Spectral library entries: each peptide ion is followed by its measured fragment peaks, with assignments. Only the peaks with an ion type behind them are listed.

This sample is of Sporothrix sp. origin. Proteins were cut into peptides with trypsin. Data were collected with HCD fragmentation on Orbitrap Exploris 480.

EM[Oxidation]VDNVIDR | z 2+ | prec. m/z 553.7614
158.09 -- 16.7 "y1-NH3" | 175.12 -- 100.0 "y1"
213.09 -- 19.3 "b2-CH4SO" | 259.07 -- 73.4 "b2-H2O"
277.09 -- 18.3 "b2" | 290.15 -- 20.0 "y2"
403.23 -- 40.2 "y3" | 502.31 -- 17.0 "y4"
616.34 -- 43.5 "y5" | 714.35 -- 17.3 "y6-NH3"
731.37 -- 81.3 "y6" | 830.44 -- 84.1 "y7"
ID confidence: secure, 99%